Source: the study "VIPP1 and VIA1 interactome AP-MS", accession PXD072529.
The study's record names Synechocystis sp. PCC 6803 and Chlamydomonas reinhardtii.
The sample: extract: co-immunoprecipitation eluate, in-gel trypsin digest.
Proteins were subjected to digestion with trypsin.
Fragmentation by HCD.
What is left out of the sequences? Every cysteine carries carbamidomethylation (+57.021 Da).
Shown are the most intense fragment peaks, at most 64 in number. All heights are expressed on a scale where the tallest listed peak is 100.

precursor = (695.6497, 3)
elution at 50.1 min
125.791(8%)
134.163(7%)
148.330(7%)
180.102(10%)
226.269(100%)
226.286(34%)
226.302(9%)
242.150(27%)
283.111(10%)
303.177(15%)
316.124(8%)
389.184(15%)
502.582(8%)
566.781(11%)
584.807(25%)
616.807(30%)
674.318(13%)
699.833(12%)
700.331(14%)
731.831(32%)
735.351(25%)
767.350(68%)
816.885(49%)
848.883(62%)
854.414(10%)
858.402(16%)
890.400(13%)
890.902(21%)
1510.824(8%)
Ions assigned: y2 +QR at 303.177 | y5 +M[Oxidation]RE at 735.351 | y10 2+ at 616.807 | y11 2+ +D at 674.318 | y12 2+ +D at 731.831 | y13 2+ +A at 767.350 | y14 2+ +Y at 848.883 | b3 +AGL at 242.150 | b4 +M[Oxidation] at 389.184 | y10-CH4SO 2+ at 584.807 | y12-CH4SO 2+ at 699.833 | y14-CH4SO 2+ at 816.885 | y12-CH4SO 2+ iso1 at 700.331
First choice: AGLM[Oxidation]YADDTPVEAM[Oxidation]REQR, highly likely
Calculated monoisotopic mass: 2083.9303 Da | Mass error: -1.4 ppm | Explained intensity: 58% | Protein match: glutamate--tRNA ligase (CHLRE_11g467547v5, A8JF35) | Organism: Chlamydomonas reinhardtii | Precursor neutral mass: 2083.927 Da